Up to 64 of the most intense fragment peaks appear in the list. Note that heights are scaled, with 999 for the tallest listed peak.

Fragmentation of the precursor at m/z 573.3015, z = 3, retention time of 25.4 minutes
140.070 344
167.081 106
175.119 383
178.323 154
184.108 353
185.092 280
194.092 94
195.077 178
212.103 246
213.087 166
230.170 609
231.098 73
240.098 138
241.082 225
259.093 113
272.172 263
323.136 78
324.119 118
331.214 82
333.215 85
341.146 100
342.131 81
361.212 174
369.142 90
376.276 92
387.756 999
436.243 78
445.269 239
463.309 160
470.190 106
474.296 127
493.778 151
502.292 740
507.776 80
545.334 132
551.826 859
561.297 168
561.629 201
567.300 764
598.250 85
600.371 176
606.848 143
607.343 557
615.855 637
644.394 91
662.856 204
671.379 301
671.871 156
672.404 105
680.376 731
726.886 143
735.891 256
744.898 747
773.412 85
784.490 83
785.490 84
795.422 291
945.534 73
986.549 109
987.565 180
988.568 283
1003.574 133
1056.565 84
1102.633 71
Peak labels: 175.12 y1+, 331.21 y3++, 387.76 y4++, 445.27 y5++, 1003.57 y6+, 502.29 y6++, 1102.63 y7+, 551.83 y7++, 615.86 y8++, 680.38 y9++, 744.90 y10++, 795.42 y11++, 644.39 y3-NH3+, 986.55 y6-NH3+, 493.78 y6-NH3++, 606.85 y8-H2O++, 607.34 y8-NH3++, 735.89 y10-H2O++, 212.10 b2-H2O+, 213.09 b2-NH3+, 341.15 b3-H2O+, 342.13 b3-NH3+, 470.19 b4-H2O+, 598.25 b5-H2O+, 567.30 parent-H2O+++, 231.10 int. TE, 241.08 int. EE-H2O, 259.09 int. EE, 230.17 whole tag
Candidate peptides:
* QTEEQVNDLK[TMT6plex]ER: 0.99
Molecular formula: C68[13C]4H121N20[15N]O27
Calculated mass: 1716.8845 Da
Mass error: -1.1 ppm
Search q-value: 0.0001
Source protein: Nucleoprotein TPR (TPR, P12270)
Position in protein: 943-954
Organism: Homo sapiens
Residues whose order the peaks leave open: K10-E11

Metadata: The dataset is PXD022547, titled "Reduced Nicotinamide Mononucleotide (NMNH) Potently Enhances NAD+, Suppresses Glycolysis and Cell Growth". The biological material was derived from Homo sapiens. Proteins were proteolysed with trypsin. For these measurements the instrument was Orbitrap Fusion Lumos and fragmentation was done by HCD.